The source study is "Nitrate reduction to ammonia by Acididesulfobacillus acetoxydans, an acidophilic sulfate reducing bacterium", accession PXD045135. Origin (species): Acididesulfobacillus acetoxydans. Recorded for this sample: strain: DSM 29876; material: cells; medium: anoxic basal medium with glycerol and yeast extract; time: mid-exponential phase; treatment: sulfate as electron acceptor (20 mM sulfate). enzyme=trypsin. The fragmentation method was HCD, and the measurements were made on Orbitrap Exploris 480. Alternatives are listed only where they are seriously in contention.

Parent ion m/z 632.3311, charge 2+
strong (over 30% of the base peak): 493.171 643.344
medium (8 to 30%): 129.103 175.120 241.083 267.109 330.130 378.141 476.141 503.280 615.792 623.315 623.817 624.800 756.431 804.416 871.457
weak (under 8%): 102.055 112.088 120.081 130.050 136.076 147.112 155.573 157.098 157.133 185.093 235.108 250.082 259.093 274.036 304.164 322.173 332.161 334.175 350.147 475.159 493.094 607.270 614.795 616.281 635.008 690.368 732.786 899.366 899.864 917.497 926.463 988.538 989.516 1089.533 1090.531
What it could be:
#1 (ac)-SEAINNRVYR: 0.98
Precursor error: +8.6 ppm; Explained intensity: 28%; Bonds covered: 5 of 9; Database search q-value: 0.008; Protein: Hemerythrin HHE cation binding domain protein (DEACI_0744, A0A8S0WLN5); Neutral mass: 1262.648 Da
Identified fragments:
102.06 → a1
112.09 → immonium R-NH3
130.05 → b1
136.08 → immonium Y
175.12 → y1
241.08 → b2-H2O
259.09 → b2
330.13 → b3
503.28 → y8^2
623.32 → parent-H2O^2
623.82 → parent-NH3^2
690.37 → y5-NH3
804.42 → y6-NH3
917.50 → y7-NH3
926.46 → b8
988.54 → y8-NH3
1089.53 → b9
1090.53 → b9 iso1